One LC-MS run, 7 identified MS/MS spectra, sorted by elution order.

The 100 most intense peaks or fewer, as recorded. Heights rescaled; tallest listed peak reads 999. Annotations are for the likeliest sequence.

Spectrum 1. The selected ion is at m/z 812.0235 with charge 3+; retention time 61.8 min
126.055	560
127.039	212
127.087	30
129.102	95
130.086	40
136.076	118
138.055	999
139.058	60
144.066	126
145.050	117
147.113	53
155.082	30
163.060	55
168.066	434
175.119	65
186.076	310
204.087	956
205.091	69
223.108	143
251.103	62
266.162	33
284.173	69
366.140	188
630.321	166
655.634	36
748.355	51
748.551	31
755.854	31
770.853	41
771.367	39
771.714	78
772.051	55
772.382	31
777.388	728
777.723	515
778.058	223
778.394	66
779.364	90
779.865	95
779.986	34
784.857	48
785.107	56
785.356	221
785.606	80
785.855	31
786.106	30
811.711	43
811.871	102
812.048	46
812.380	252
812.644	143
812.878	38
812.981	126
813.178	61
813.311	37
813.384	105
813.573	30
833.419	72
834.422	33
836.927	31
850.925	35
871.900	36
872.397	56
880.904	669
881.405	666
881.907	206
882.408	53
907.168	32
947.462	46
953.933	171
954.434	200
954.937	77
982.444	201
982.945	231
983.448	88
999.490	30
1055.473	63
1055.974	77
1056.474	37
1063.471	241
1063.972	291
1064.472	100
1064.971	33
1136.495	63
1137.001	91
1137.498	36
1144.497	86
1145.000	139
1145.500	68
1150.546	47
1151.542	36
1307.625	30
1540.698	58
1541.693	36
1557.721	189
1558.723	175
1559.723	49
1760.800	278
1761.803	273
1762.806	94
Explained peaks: 147.113 = y1 +K; 284.173 = y2 +H; 833.419 = y7; 947.462 = y8 +N; 1307.625 = y12; 251.103 = b2 +SY; 129.102 = y1-18; 130.086 = y1-17; 266.162 = y2-18; 223.108 = a2; 138.055 = HexNAc fragment; 144.066 = HexNAc fragment; 168.066 = HexNAc-2H2O; 186.076 = HexNAc-H2O; 204.087 = HexNAc; 366.140 = HexHexNAc; 779.364 = Y0(2+); 880.904 = Y1(2+); 953.933 = Y1+Fuc(2+); 982.444 = Y2(2+); 1055.473 = Y2+Fuc(2+); 1063.471 = Y3(2+); 1144.497 = Y4(2+); 1557.721 = Y0; 1760.800 = Y1; 136.076 = Imm-Y; 139.058 = HexNAc fragment+i; 205.091 = HexNAc+i; 779.865 = Y0(2+)+i; 834.422 = y7+i; 881.405 = Y1(2+)+i; 881.907 = Y1(2+)+2i; 882.408 = Y1(2+)+3i; 954.434 = Y1+Fuc(2+)+i; 954.937 = Y1+Fuc(2+)+2i; 982.945 = Y2(2+)+i; 983.448 = Y2(2+)+2i; 1055.974 = Y2+Fuc(2+)+i; 1056.474 = Y2+Fuc(2+)+2i; 1063.972 = Y3(2+)+i; 1064.472 = Y3(2+)+2i; 1064.971 = Y3(2+)+3i; 1145.000 = Y4(2+)+i; 1145.500 = Y4(2+)+2i; 1558.723 = Y0+i; 1559.723 = Y0+2i; 1761.803 = Y1+i; 1762.806 = Y1+2i
Top candidate: SYSSSVN[+876.3223]GSEYLHK
Est. probability: 90%
Calculated mass: 2433.0330 Da
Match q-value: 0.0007

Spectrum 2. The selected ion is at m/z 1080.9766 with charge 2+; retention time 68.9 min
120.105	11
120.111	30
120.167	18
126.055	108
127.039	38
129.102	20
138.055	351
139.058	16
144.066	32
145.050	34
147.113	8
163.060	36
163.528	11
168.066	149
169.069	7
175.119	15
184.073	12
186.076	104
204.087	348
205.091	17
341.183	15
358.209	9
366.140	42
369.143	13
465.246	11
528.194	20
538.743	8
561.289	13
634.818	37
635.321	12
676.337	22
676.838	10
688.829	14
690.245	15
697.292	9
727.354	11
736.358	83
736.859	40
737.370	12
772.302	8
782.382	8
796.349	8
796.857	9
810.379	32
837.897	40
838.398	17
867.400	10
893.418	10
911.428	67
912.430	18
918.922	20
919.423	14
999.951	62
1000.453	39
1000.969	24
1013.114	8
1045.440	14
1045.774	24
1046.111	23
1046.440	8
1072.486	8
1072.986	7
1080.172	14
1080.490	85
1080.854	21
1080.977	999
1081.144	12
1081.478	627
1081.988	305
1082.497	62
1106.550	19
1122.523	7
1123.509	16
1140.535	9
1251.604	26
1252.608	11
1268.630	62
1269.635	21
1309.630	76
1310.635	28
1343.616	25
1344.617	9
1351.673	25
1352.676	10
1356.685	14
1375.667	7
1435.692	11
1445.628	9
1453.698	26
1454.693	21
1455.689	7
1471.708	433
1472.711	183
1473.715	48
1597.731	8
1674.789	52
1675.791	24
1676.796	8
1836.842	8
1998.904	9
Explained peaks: 147.113 = y1 +K; 358.209 = y3 +PN; 697.292 = b5; 810.379 = b6 +I; 911.428 = b7 +T; 1122.523 = b9 +PN; 129.102 = y1-18; 341.183 = y3-17; 893.418 = b7-18; 782.382 = a6; 138.055 = HexNAc fragment; 144.066 = HexNAc fragment; 168.066 = HexNAc-2H2O; 186.076 = HexNAc-H2O; 204.087 = HexNAc; 366.140 = HexHexNAc; 528.194 = Hex2HexNAc; 634.818 = Y0(2+); 736.358 = Y1(2+); 837.897 = Y2(2+); 918.922 = Y3(2+); 999.951 = Y4(2+); 1268.630 = Y0; 1471.708 = Y1; 1674.789 = Y2; 1836.842 = Y3; 1998.904 = Y4; 1080.977 = precursor(2+); 139.058 = HexNAc fragment+i; 169.069 = HexNAc-2H2O+i; 205.091 = HexNAc+i; 635.321 = Y0(2+)+i; 736.859 = Y1(2+)+i; 838.398 = Y2(2+)+i; 912.430 = b7+i; 919.423 = Y3(2+)+i; 1000.453 = Y4(2+)+i; 1081.478 = precursor(2+)+i; 1081.988 = precursor(2+)+2i; 1082.497 = precursor(2+)+3i; 1269.635 = Y0+i; 1472.711 = Y1+i; 1473.715 = Y1+2i; 1675.791 = Y2+i; 1676.796 = Y2+2i
Top candidate: DRDFYITPN[+892.3172]K
Est. probability: 90%
Calculated mass: 2159.9369 Da
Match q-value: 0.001

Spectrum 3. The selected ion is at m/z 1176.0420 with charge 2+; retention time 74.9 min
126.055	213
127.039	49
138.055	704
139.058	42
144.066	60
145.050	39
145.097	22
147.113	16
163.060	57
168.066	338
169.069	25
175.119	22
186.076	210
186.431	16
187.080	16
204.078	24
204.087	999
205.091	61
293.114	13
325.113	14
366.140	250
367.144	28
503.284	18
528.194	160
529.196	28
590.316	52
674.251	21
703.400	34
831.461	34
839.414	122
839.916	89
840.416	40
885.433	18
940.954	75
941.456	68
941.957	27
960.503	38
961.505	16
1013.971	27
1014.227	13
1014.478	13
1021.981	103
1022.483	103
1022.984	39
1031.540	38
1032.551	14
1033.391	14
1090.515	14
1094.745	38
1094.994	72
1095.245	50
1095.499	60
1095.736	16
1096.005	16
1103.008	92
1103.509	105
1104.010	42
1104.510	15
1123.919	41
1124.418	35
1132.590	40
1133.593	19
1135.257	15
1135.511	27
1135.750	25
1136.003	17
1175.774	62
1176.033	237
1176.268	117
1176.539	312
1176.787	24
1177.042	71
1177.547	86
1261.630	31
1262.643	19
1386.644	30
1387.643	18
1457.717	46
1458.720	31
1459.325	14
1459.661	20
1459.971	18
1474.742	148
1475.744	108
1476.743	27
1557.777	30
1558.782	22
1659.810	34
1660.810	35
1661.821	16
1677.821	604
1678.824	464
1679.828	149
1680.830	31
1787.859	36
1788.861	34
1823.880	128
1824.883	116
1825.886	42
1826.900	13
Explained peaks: 147.113 = y1 +K; 503.284 = y4 +NLE; 590.316 = y5 +S; 703.400 = y6 +L; 831.461 = y7 +Q; 960.503 = y8 +E; 1031.540 = y9 +A; 1132.590 = y10 +T; 1261.630 = y11 +E; 885.433 = b8; 138.055 = HexNAc fragment; 144.066 = HexNAc fragment; 168.066 = HexNAc-2H2O; 186.076 = HexNAc-H2O; 204.087 = HexNAc; 366.140 = HexHexNAc; 528.194 = Hex2HexNAc; 839.414 = Y1(2+); 940.954 = Y2(2+); 1021.981 = Y3(2+); 1103.008 = Y4(2+); 1474.742 = Y0; 1677.821 = Y1; 1823.880 = Y1+Fuc; 1176.033 = precursor(2+); 139.058 = HexNAc fragment+i; 169.069 = HexNAc-2H2O+i; 187.080 = HexNAc-H2O+i; 205.091 = HexNAc+i; 367.144 = HexHexNAc+i; 529.196 = Hex2HexNAc+i; 839.916 = Y1(2+)+i; 840.416 = Y1(2+)+2i; 941.456 = Y2(2+)+i; 941.957 = Y2(2+)+2i; 961.505 = y8+i; 1022.483 = Y3(2+)+i; 1022.984 = Y3(2+)+2i; 1032.551 = y9+i; 1103.509 = Y4(2+)+i; 1104.010 = Y4(2+)+2i; 1104.510 = Y4(2+)+3i; 1133.593 = y10+i; 1176.539 = precursor(2+)+i; 1177.042 = precursor(2+)+2i; 1177.547 = precursor(2+)+3i; 1262.643 = y11+i; 1475.744 = Y0+i; 1476.743 = Y0+2i; 1678.824 = Y1+i; 1679.828 = Y1+2i; 1680.830 = Y1+3i; 1824.883 = Y1+Fuc+i; 1825.886 = Y1+Fuc+2i; 1826.900 = Y1+Fuc+3i
Top candidate: VN[+876.3223]ETAEQLSNLEK
Est. probability: 90%
Calculated mass: 2350.0534 Da
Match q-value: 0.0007

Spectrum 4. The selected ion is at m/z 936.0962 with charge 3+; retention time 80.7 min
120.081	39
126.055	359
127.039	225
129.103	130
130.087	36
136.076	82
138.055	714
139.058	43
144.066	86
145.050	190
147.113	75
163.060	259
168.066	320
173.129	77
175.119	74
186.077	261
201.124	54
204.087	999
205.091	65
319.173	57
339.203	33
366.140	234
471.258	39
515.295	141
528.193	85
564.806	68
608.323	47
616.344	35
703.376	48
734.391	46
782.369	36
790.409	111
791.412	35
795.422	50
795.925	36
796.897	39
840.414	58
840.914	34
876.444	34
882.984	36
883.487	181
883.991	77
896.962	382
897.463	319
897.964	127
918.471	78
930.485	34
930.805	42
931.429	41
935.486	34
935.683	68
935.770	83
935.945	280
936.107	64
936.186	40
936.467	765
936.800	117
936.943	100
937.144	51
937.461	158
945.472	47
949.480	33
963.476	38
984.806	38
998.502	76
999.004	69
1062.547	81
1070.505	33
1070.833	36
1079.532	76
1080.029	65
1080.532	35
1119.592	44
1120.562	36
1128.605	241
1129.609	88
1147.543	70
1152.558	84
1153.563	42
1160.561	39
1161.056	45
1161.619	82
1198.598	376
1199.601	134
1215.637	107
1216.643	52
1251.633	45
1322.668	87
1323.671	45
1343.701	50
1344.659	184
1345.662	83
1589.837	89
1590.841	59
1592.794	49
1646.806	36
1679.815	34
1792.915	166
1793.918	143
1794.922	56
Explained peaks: 147.113 = y1 +K; 734.391 = y7; 949.480 = y9 +TN; 1119.592 = y11 +AV; 201.124 = b2 +TV; 471.258 = b5 +GNV; 1344.659 = b14; 129.103 = y1-18; 130.087 = y1-17; 173.129 = a2; 138.055 = HexNAc fragment; 144.066 = HexNAc fragment; 168.066 = HexNAc-2H2O; 186.077 = HexNAc-H2O; 204.087 = HexNAc; 366.140 = HexHexNAc; 528.193 = Hex2HexNAc; 795.422 = Y0(2+); 896.962 = Y1(2+); 998.502 = Y2(2+); 1079.532 = Y3(2+); 1160.561 = Y4(2+); 1589.837 = Y0; 1792.915 = Y1; 139.058 = HexNAc fragment+i; 205.091 = HexNAc+i; 795.925 = Y0(2+)+i; 897.463 = Y1(2+)+i; 897.964 = Y1(2+)+2i; 999.004 = Y2(2+)+i; 1080.029 = Y3(2+)+i; 1080.532 = Y3(2+)+2i; 1161.056 = Y4(2+)+i; 1345.662 = b14+i; 1590.841 = Y0+i; 1793.918 = Y1+i; 1794.922 = Y1+2i
Top candidate: TVGNVAVTN[+1216.4229]GTLC[+57.0215]GVK
Est. probability: 90%
Calculated mass: 2805.2472 Da
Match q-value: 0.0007
Source protein: Nuclear pore membrane glycoprotein 210 (A0A8R2R2V3)
Residues: 937-952
Organism: Bombyx mori

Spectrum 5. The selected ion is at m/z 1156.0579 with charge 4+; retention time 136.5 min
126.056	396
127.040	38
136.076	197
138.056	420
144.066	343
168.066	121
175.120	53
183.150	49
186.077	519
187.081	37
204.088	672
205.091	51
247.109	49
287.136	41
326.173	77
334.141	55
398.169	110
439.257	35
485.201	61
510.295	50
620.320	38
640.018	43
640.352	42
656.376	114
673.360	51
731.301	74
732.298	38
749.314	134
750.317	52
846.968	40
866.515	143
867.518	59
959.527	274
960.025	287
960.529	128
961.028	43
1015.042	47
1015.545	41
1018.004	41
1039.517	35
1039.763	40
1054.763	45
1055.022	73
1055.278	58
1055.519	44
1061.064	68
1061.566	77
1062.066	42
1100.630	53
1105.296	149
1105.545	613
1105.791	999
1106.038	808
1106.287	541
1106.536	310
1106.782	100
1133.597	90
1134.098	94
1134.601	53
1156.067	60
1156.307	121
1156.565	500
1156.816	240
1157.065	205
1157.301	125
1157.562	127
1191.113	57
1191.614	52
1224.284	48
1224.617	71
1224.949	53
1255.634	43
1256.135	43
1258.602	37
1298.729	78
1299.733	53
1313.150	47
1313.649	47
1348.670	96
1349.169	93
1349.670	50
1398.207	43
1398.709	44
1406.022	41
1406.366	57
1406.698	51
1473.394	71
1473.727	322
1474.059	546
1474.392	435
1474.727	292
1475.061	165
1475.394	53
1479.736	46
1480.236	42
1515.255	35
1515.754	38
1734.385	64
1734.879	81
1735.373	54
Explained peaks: 175.120 = y1 +R; 656.376 = y6; 866.515 = y8 +PI; 1100.630 = y10 +PH; 1298.729 = y12 +PT; 846.968 = y16(2+); 959.527 = y18(2+) +PQ; 640.018 = y18(3+); 1133.597 = y21(2+) +GYQ; 749.314 = b7; 1258.602 = b12; 1015.042 = y19-17(2+); 247.109 = b2-18; 334.141 = b3-18; 731.301 = b7-18; 138.056 = HexNAc fragment; 144.066 = HexNAc fragment; 168.066 = HexNAc-2H2O; 186.077 = HexNAc-H2O; 204.088 = HexNAc; 1105.296 = Y1(4+); 1473.394 = Y1(3+); 1156.067 = precursor(4+); 326.173 = int PID; 398.169 = int PDGQ; 439.257 = int PIDL; 510.295 = int PIDLA; 620.320 = int PQGSHL; 673.360 = int PIDLAY; 136.076 = Imm-Y; 187.081 = HexNAc-H2O+i; 205.091 = HexNAc+i; 640.352 = y18(3+)+i; 732.298 = b7-18+i; 750.317 = b7+i; 867.518 = y8+i; 960.025 = y18(2+)+i; 960.529 = y18(2+)+2i; 961.028 = y18(2+)+3i; 1015.545 = y19-17(2+)+i; 1105.545 = Y1(4+)+i; 1105.791 = Y1(4+)+2i; 1106.038 = Y1(4+)+3i; 1134.098 = y21(2+)+i; 1134.601 = y21(2+)+2i; 1156.307 = precursor(4+)+i; 1156.565 = precursor(4+)+2i; 1156.816 = precursor(4+)+3i; 1299.733 = y12+i; 1473.727 = Y1(3+)+i; 1474.059 = Y1(3+)+2i; 1474.392 = Y1(3+)+3i
Top candidate: YTSPDGQPIDLAYVADENGYQPQGSHLPTPHPIPEAIAR and O-linked sugar of composition HexNAc2 (+406.159 Da), position not fixed by the fragments
Est. probability: 90%

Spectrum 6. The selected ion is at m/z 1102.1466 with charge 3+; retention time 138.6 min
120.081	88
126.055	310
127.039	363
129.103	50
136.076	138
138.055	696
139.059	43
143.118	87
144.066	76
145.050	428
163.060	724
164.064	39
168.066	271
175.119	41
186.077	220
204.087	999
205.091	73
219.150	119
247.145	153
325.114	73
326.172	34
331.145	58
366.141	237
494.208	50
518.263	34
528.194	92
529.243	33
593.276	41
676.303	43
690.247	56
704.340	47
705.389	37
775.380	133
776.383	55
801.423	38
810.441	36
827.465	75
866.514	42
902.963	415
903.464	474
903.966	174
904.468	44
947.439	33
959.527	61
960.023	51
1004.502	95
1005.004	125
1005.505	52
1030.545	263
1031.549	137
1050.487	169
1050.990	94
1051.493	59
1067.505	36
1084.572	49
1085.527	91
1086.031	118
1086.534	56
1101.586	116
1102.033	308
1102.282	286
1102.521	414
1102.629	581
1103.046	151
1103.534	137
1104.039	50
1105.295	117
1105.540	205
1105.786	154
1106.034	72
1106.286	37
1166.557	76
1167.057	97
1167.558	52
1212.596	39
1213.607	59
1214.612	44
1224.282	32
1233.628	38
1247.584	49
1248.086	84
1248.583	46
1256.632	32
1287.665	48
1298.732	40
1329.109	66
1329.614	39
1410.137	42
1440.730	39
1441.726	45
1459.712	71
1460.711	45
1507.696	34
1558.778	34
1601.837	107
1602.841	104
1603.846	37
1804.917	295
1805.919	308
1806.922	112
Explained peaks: 827.465 = y7; 1084.572 = y9 +WA; 1256.632 = y11 +GD; 247.145 = b2 +VF; 518.263 = b5 +VGD; 704.340 = b6 +W; 775.380 = b7 +A; 129.103 = y1-18; 810.441 = y7-17; 219.150 = a2; 138.055 = HexNAc fragment; 144.066 = HexNAc fragment; 168.066 = HexNAc-2H2O; 186.077 = HexNAc-H2O; 204.087 = HexNAc; 366.141 = HexHexNAc; 528.194 = Hex2HexNAc; 801.423 = Y0(2+); 902.963 = Y1(2+); 1004.502 = Y2(2+); 1085.527 = Y3(2+); 1166.557 = Y4(2+); 1247.584 = Y5(2+); 1601.837 = Y0; 1804.917 = Y1; 326.172 = int PEV; 120.081 = Imm-F; 139.059 = HexNAc fragment+i; 205.091 = HexNAc+i; 776.383 = b7+i; 903.464 = Y1(2+)+i; 903.966 = Y1(2+)+2i; 904.468 = Y1(2+)+3i; 1005.004 = Y2(2+)+i; 1005.505 = Y2(2+)+2i; 1086.031 = Y3(2+)+i; 1086.534 = Y3(2+)+2i; 1167.057 = Y4(2+)+i; 1167.558 = Y4(2+)+2i; 1248.086 = Y5(2+)+i; 1248.583 = Y5(2+)+2i; 1602.841 = Y0+i; 1603.846 = Y0+2i; 1805.919 = Y1+i; 1806.922 = Y1+2i
Top candidate: VFVGDWAPEVLQN[+1702.5813]K
Est. probability: 90%
Calculated mass: 3303.4063 Da
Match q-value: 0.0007

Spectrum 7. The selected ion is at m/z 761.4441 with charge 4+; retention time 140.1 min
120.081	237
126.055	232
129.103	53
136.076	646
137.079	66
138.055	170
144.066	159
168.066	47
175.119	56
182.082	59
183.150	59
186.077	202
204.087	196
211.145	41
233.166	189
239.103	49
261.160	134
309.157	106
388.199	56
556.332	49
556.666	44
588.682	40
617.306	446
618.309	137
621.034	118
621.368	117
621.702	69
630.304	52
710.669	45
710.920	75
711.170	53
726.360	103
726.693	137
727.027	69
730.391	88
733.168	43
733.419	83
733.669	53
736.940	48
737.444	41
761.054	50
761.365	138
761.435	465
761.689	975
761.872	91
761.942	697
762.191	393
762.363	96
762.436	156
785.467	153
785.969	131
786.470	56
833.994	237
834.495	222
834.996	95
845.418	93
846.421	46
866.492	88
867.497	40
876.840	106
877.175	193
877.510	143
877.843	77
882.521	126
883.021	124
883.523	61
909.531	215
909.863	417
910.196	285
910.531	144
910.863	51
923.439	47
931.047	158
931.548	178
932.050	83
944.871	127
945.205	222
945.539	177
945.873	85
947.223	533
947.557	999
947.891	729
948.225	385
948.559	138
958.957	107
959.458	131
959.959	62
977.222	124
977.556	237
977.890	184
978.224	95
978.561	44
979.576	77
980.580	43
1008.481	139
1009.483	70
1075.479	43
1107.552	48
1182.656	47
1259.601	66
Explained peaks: 175.119 = y1 +R; 736.940 = y13(2+); 785.467 = y14(2+) +P; 833.994 = y15(2+) +P; 556.332 = y15(3+); 882.521 = y16(2+) +P; 588.682 = y16(3+); 931.047 = y17(2+) +P; 621.034 = y17(3+); 877.175 = y24(3+); 909.531 = y25(3+) +P; 211.145 = b2 +IP; 866.492 = b8; 979.576 = b9 +I; 183.150 = a2; 138.055 = HexNAc fragment; 144.066 = HexNAc fragment; 168.066 = HexNAc-2H2O; 186.077 = HexNAc-H2O; 204.087 = HexNAc; 710.669 = Y0(4+); 947.223 = Y0(3+); 761.435 = precursor(4+); 120.081 = Imm-F; 556.666 = y15(3+)+i; 621.368 = y17(3+)+i; 621.702 = y17(3+)+2i; 710.920 = Y0(4+)+i; 711.170 = Y0(4+)+2i; 737.444 = y13(2+)+i; 761.689 = precursor(4+)+i; 761.942 = precursor(4+)+2i; 762.191 = precursor(4+)+3i; 785.969 = y14(2+)+i; 786.470 = y14(2+)+2i; 834.495 = y15(2+)+i; 834.996 = y15(2+)+2i; 867.497 = b8+i; 877.510 = y24(3+)+i; 877.843 = y24(3+)+2i; 883.021 = y16(2+)+i; 883.523 = y16(2+)+2i; 909.863 = y25(3+)+i; 910.196 = y25(3+)+2i; 910.531 = y25(3+)+3i; 931.548 = y17(2+)+i; 932.050 = y17(2+)+2i; 947.557 = Y0(3+)+i; 947.891 = Y0(3+)+2i; 948.225 = Y0(3+)+3i; 980.580 = b9+i
Top candidate: IPGFPRPTIPPPPPPRPTIQAILPNR, carrying O-linked sugar of composition HexNAc1 (+203.079 Da) at an undetermined site
Est. probability: 90%

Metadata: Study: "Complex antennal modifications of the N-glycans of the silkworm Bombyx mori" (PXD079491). Taxon: Bombyx mori. Experimental condition: extract: HILIC glycopeptide enrichment, trypsin in-solution digest. Digestion: trypsin. Acquired on Q Exactive HF with HCD.